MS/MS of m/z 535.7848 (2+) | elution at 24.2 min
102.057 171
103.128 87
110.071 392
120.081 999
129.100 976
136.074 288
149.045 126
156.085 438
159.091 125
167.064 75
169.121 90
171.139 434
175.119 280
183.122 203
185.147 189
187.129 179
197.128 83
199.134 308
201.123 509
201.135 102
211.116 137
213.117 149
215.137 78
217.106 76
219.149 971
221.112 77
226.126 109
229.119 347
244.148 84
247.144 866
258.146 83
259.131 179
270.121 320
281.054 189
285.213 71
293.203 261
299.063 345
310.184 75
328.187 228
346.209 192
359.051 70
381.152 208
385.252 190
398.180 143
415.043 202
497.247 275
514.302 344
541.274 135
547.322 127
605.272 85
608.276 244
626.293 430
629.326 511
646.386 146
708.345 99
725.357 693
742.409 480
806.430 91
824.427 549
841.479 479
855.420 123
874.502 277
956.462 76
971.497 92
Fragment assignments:
  270.121 y3+
  398.180 y4+
  497.247 y5+
  626.293 y6+
  725.357 y7+
  824.427 y8+
  971.497 y9+
  247.144 b2+
  346.209 b3+
  381.152 y4-NH3+
  608.276 y6-H2O+
  219.149 a2+
  328.187 VVE internal
  110.071 imm(H)
  120.081 imm(F)
Proposed peptide: VFVVEVQGGH [near certain, 99%]
PTMs: none
Precursor error: -0.6 ppm
Share of listed intensity explained: 39%
Bond coverage: 7 of 9
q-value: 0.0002
Cleavage: one end was not made by the enzyme
Order taken from the database: G8-H10

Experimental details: Digestion enzyme: trypsin.